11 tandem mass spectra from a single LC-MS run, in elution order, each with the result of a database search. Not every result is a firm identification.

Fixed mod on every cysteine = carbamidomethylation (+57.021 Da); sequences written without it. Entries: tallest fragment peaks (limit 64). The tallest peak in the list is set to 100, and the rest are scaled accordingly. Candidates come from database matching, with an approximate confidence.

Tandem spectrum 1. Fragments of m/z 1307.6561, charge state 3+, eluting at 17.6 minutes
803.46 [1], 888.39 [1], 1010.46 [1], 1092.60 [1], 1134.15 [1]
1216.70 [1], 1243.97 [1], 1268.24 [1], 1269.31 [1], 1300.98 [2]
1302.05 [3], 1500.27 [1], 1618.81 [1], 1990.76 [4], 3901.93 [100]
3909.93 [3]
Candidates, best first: unidentified

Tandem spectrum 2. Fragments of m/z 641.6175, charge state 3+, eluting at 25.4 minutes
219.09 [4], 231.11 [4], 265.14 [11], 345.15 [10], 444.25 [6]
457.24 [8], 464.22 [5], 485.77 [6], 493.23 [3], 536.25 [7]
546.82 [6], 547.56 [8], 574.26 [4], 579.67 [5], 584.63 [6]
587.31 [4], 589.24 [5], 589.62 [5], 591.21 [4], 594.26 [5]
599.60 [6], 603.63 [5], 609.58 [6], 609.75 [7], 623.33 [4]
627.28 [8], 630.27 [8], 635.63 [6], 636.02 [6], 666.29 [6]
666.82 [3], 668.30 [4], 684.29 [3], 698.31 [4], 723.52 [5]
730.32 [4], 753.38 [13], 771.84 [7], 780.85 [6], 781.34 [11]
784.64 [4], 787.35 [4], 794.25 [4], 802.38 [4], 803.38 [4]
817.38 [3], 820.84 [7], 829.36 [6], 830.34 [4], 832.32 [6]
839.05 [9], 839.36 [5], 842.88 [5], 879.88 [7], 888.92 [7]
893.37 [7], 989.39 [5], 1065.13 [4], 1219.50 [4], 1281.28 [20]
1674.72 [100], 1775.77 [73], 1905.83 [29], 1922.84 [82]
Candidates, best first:
  FTNTQITEHY[Phospho]STCIK (0.90)
  FTNTQITEHYS[Phospho]TCIK (0.05)
Stretches of unproven order: T7-K15
Assignments for the leading candidate: 231.11 -> b2-H2O, 345.15 -> b3-H2O, 444.25 -> int TQIT, 457.24 -> int NTQI, 464.22 -> b4, 574.26 -> b5-H2O, 609.75 -> y9++, 666.29 -> y10++, 730.32 -> y11++, 771.84 -> y12-H2O++, 780.85 -> y12++, 829.36 -> y13-NH3++, 879.88 -> y14-NH3++, 1674.72 -> y13, 1775.77 -> y14, 1922.84 -> p

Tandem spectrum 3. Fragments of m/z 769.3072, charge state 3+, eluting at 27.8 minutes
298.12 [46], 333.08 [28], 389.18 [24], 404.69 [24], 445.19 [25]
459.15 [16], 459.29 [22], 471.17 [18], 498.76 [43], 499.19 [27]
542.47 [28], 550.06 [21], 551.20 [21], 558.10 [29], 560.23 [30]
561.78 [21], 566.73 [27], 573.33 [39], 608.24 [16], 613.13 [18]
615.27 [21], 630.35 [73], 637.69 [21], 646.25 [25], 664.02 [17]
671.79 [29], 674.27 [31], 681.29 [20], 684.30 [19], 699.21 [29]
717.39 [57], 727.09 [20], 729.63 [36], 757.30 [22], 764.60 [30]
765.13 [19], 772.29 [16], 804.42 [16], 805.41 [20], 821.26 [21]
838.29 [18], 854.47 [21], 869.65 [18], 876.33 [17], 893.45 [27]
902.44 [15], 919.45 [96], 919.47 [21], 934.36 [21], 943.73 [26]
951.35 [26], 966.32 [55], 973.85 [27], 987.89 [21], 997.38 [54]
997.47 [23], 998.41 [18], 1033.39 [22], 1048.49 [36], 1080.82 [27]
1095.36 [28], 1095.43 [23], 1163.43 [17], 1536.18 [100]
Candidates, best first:
  WQPDT[Phospho]EEEYEDSSGNVVNK (0.95)
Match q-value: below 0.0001; Stretches of unproven order: W1-E7, V16-K19
Assignments: 298.12 -> b2-NH3, 459.29 -> y4, 551.20 -> int EEEY, 573.33 -> y5, 630.35 -> y6, 717.39 -> y7, 804.42 -> y8, 919.45 -> y9, 966.32 -> b7, 997.38 -> b8-H3PO4, 1048.49 -> y10, 1095.36 -> b8

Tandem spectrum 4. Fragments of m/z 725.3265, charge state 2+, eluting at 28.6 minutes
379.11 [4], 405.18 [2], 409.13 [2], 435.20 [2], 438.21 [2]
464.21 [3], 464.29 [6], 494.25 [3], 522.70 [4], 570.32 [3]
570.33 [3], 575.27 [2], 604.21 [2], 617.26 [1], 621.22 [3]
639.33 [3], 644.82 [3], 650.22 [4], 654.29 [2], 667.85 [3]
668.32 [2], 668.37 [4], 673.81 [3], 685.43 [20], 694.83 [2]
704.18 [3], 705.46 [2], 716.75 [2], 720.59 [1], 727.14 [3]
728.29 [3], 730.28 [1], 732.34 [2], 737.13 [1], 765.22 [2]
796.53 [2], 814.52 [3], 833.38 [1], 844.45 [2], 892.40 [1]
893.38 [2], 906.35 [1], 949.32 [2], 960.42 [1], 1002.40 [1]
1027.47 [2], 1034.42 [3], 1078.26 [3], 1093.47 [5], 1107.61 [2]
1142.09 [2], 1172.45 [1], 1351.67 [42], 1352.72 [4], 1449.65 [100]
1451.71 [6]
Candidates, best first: none found

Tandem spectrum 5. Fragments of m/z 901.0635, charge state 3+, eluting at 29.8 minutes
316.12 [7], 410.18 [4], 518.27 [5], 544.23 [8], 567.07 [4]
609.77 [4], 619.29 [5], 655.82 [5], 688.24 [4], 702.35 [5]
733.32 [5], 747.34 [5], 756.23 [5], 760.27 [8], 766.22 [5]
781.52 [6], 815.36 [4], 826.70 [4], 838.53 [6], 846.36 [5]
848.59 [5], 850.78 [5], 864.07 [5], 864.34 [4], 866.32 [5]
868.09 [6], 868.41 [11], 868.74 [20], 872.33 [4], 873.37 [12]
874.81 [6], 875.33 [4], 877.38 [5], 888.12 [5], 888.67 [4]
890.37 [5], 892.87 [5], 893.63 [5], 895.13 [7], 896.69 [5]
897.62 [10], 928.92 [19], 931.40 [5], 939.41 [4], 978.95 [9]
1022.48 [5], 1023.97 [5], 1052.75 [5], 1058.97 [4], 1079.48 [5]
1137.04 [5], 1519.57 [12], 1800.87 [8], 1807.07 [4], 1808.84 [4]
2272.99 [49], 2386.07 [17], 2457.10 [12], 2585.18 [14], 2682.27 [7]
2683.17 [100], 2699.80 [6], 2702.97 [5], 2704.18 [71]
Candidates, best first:
  EDALDDSVSSSSVHAS[Phospho]PLASS[Phospho]PVRK (0.35)
  EDALDDSVSSSSVHASPLAS[Phospho]S[Phospho]PVRK (0.15)
  EDALDDSVSSSSVHAS[Phospho]PLAS[Phospho]SPVRK (0.10)
  other (0.40)
Assignments for the leading candidate: 316.12 -> b3, 544.23 -> b5, 868.41 -> p-H3PO4+++, 868.74 -> p-H3PO4+++ 13C, 928.92 -> y17++, 939.41 -> b18++, 1079.48 -> y20++, 2272.99 -> y21, 2386.07 -> y22, 2457.10 -> y23

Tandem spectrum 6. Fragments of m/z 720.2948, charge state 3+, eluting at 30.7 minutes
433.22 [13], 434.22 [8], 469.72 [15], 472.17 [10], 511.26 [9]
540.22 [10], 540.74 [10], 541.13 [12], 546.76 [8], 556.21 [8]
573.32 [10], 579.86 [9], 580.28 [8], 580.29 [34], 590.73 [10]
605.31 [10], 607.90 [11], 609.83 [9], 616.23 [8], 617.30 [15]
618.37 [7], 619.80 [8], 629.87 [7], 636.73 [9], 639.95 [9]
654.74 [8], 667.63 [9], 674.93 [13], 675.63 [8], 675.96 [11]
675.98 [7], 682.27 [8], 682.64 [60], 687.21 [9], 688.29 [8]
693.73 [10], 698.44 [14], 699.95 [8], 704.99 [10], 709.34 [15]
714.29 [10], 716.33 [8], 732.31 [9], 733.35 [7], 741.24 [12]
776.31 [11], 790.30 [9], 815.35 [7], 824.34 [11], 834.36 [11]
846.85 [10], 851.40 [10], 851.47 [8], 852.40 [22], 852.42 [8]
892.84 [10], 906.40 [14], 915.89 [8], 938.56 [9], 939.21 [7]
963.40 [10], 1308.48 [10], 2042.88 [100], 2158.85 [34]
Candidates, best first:
  RFPTDYAST[Phospho]SEDEFGSNR (0.45)
  RFPTDYASTS[Phospho]EDEFGSNR (0.35)
  RFPTDYAS[Phospho]TSEDEFGSNR (0.05)
Assignments for the leading candidate: 433.22 -> y4, 469.72 -> b8++, 580.28 -> y5, 617.30 -> b5, 654.74 -> y11++, 709.34 -> y6, 714.29 -> p-H2O+++, 790.30 -> b13++, 824.34 -> y7, 851.40 -> b7, 1308.48 -> y11

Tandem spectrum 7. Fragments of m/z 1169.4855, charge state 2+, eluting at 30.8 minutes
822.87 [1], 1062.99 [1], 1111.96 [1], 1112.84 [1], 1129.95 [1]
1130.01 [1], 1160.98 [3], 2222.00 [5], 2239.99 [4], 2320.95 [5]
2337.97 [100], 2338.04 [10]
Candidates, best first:
  DTTVISHS[Phospho]PNTSY[Phospho]DTALEAR (0.15)
  DTTVISHS[Phospho]PNTS[Phospho]YDTALEAR (0.05)
  DTTVISHS[Phospho]PNTSYDT[Phospho]ALEAR (0.05)
  other (0.75)
Assignments for the leading candidate: 1062.99 -> y19-H3PO4++, 1111.96 -> y19++, 1160.98 -> p-NH3++, 2337.97 -> p

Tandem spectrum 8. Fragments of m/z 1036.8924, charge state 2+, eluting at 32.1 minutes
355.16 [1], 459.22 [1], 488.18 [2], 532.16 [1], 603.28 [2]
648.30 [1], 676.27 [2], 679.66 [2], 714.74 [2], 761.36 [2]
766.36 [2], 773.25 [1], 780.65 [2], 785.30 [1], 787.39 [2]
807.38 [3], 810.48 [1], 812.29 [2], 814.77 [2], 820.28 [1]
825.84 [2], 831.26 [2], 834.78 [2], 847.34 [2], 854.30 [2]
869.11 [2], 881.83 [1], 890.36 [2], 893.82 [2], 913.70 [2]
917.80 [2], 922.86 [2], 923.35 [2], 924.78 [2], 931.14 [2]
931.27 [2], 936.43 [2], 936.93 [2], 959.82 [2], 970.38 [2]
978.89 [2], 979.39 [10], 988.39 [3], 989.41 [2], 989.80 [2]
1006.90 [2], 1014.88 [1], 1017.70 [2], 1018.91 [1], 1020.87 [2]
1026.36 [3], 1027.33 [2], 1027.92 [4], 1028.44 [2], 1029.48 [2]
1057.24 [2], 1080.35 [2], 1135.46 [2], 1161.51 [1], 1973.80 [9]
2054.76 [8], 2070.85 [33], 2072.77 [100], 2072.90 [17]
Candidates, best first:
  QTGYGWICQECDSS[Phospho]SSK (0.20)
  QTGYGWICQECDSSSS[Phospho]K (0.20)
  QTGYGWICQECDSSS[Phospho]SK (0.15)
  other (0.45)
Assignments for the leading candidate: 488.18 -> y4, 676.27 -> b6-NH3, 812.29 -> y13++, 893.82 -> y14++, 2072.77 -> p

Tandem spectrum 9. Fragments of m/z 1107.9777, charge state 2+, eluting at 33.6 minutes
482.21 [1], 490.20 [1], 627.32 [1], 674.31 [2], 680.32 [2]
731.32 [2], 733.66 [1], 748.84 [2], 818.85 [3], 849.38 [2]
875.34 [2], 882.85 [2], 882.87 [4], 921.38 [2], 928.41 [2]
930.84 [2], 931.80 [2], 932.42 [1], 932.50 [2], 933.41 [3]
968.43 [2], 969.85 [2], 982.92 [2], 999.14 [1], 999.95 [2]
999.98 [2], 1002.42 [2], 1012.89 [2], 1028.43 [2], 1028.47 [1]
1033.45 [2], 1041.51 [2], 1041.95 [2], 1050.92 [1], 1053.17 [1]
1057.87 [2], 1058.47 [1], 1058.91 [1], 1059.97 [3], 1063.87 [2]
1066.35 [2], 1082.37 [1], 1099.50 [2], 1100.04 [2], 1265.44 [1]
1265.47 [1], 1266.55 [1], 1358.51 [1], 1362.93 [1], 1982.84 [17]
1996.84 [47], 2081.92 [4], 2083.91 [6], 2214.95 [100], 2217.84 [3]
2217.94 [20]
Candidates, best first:
  FAPPVDRPAPTY[Phospho]SNMEEVD (0.80)
  FAPPVDRPAPTYS[Phospho]NMEEVD (0.05)
Assignments for the leading candidate: 627.32 -> b6, 982.92 -> b17-H2O++, 1066.35 -> y8, 1982.84 -> b17, 1996.84 -> y17, 2081.92 -> b18, 2214.95 -> p

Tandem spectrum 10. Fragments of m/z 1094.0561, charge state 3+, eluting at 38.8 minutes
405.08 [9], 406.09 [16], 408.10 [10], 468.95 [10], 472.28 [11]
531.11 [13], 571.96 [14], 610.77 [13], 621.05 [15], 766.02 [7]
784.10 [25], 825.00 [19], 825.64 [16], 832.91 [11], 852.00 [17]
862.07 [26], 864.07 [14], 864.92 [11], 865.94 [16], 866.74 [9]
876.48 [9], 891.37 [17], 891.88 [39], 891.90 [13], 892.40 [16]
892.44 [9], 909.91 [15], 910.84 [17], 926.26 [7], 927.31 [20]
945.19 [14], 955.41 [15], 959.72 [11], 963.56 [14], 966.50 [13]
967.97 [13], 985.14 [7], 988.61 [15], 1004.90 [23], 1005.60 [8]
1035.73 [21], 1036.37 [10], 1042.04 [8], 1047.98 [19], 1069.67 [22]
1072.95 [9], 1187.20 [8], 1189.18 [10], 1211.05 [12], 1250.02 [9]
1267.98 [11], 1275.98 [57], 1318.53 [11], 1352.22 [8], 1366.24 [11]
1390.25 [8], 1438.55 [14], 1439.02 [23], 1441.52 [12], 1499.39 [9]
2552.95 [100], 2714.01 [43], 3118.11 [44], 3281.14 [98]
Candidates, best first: not identified

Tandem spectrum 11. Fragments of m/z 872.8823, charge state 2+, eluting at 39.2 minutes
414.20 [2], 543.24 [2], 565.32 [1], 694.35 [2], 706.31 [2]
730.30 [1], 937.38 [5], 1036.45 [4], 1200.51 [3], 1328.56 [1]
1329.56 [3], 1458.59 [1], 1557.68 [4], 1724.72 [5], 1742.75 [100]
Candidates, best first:
  KY[Phospho]TQGRGSHSQEMR (0.15)
  KYTQGRGSHS[Phospho]QEMR (0.10)
  KYTQGRGS[Phospho]HSQEMR (0.10)
  other (0.65)
Assignments for the leading candidate: -

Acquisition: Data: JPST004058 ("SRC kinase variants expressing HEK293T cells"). The sample originates from Homo sapiens. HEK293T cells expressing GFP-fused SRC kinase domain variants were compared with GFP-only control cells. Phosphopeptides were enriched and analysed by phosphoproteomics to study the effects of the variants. Digestion enzyme: trypsin.